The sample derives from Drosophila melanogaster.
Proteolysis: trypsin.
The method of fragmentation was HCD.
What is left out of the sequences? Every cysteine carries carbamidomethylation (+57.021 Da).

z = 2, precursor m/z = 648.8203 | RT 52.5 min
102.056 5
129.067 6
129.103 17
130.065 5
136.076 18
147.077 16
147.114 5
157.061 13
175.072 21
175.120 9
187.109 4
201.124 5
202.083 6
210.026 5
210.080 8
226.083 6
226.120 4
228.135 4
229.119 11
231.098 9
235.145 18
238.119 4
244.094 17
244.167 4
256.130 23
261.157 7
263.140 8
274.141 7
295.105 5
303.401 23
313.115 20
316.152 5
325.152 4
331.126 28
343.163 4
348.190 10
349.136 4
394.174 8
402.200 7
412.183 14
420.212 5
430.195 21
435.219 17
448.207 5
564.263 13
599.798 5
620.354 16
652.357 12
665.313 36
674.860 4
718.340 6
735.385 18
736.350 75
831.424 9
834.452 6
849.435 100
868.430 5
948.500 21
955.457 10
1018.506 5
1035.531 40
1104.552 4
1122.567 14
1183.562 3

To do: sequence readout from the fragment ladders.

The precursor at m/z 648.8203 with charge 2+ has a neutral mass of 1295.626 Da.

y ions, from the C-terminus, starting at water plus a proton (19.018):
y1 147.114: +128.096 = K
y2 261.157: +114.043 = N
y3 348.190: +87.033 = S
y4 435.219: +87.029 = S
y5 564.263: +129.044 = E
y6 665.313: +101.050 = T
y7 736.350: +71.037 = A
y8 849.435: +113.085 = L/I
y9 948.500: +99.065 = V
y10 1035.531: +87.031 = S
y11 1122.567: +87.036 = S
Intact peptide (MH+) less the final y ion: 174.07 = a gap consistent with S + S

b series, read from the N-terminus, starting from a proton (1.007):
b2 175.072: +174.065 = a gap consistent with S + S
b4 349.136: +174.064 = a gap consistent with S + S
b5 448.207: +99.071 = V

The steps fix <174.065>SSVLATESSNK, where a mass stands for residues that they leave open. Any L could be I.

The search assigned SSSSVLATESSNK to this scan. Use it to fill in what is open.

174.065 = SS (calculated 174.064)
Whole peptide: calculated 1295.620 Da, measured 1295.626.

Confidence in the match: very high, 99%
Ion assignments: 147.114 y1, 261.157 y2, 348.190 y3, 435.219 y4, 564.263 y5, 665.313 y6, 736.350 y7, 849.435 y8, 948.500 y9, 1035.531 y10, 1122.567 y11, 175.072 b2, 349.136 b4, 448.207 b5, 129.103 y1-18, 718.340 y7-18, 831.424 y8-18, 1018.506 y10-17, 1104.552 y11-18, 157.061 b2-18, 244.094 b3-18, 331.126 b4-18, 430.195 b5-18, 147.077 a2, 420.212 a5, 187.109 internal SV, 202.083 internal SN, 231.098 internal TE, 256.130 internal SSV-18, 274.141 internal SSV, 102.056 imm E